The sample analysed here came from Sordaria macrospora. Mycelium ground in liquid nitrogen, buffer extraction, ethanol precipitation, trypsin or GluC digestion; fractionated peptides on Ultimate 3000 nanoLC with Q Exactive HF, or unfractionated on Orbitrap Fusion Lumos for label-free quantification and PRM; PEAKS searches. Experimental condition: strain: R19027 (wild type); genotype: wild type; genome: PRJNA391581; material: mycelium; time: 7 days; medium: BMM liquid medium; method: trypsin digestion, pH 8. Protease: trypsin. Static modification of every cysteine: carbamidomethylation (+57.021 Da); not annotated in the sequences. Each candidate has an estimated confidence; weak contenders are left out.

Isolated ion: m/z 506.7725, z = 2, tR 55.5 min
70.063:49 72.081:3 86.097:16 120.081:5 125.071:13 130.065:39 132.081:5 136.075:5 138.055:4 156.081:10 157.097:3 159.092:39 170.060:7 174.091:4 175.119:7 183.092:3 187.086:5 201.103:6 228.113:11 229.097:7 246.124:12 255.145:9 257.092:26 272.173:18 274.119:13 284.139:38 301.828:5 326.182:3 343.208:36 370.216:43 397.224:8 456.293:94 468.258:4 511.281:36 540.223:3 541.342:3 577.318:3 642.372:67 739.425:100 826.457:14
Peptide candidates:
1. WSPWLAPR [secure]
Calculated monoisotopic mass: 1011.5290 Da
Error: +1.4 ppm
Intensity explained: 67%
Taxon: Sordaria macrospora
Cleavage: one end was not made by the enzyme
Order taken from the database: none
Annotated peaks:
70.063 49 ?
72.081 3 ?
86.097 16 imm L/I
120.081 5 ?
125.071 13 ?
130.065 39 ?
132.081 5 ?
136.075 5 ?
138.055 4 ?
156.081 10 ?
157.097 3 ?
159.092 39 imm W
170.060 7 ?
174.091 4 ?
175.119 7 y(1)
183.092 3 ?
187.086 5 ?
201.103 6 ?
228.113 11 ?
229.097 7 ?
246.124 12 a(2)
255.145 9 y(2)-NH3
257.092 26 ?
272.173 18 y(2)
274.119 13 b(2)
284.139 38 internal PW
301.828 5 ?
326.182 3 y(3)-NH3
343.208 36 y(3)
370.216 43 y(6)++
397.224 8 internal PWL
456.293 94 y(4)
468.258 4 internal PWLA
511.281 36 ?
540.223 3 ?
541.342 3 ?
577.318 3 ?
642.372 67 y(5)
739.425 100 y(6)
826.457 14 y(7)